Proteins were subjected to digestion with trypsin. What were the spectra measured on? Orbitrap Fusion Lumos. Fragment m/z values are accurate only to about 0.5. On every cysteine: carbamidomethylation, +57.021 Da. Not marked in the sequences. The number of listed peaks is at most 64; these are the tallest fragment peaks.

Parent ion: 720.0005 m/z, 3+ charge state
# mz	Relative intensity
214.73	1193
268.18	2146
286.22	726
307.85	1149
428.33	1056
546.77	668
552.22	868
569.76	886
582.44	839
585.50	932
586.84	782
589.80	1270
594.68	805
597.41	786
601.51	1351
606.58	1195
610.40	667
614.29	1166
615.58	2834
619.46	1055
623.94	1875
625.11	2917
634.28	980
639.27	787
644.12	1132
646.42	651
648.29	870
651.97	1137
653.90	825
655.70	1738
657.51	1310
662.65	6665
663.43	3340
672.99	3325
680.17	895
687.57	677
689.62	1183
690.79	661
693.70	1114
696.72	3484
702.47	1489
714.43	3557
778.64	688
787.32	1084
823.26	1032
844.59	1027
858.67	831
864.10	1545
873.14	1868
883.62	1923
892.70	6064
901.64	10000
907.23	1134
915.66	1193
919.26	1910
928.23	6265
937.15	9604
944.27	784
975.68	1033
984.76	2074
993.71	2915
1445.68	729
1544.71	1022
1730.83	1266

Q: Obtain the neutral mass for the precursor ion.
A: Take the m/z, subtract 1.00728, multiply what remains by 3, and you get 2156.980 Da.

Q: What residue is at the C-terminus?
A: Residue: arginine (R).

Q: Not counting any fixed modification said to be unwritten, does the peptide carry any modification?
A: No modifications to list.

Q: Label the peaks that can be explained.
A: 428.33 y3, 214.73 y3(2+), 614.29 y5, 307.85 y5(2+), 615.58 y11(2+), 672.99 y12(2+), 787.32 y15(2+), 844.59 y16(2+), 873.14 y17(2+), 582.44 y17(3+), 901.64 y18(2+), 601.51 y18(3+), 937.15 y19(2+), 993.71 y20(2+), 662.65 y20(3+), 696.72 y21(3+), 286.22 b3, 585.50 b7, 1544.71 b17, 1730.83 b19, 597.41 y5-NH3, 864.10 y17-H2O(2+), 268.18 b3-H2O, 655.70 b15-H2O(2+), 625.11 y19(3+) or b8-NH3, 714.43 precursor-H2O(3+)

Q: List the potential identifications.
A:
1) ATLAGGNGGDDREGGTDADRPR	99%

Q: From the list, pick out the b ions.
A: b3, b7, b17 and b19.

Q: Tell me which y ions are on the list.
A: y3, y5, y11, y12, y15, y16, y17, y18, y19, y20 and y21.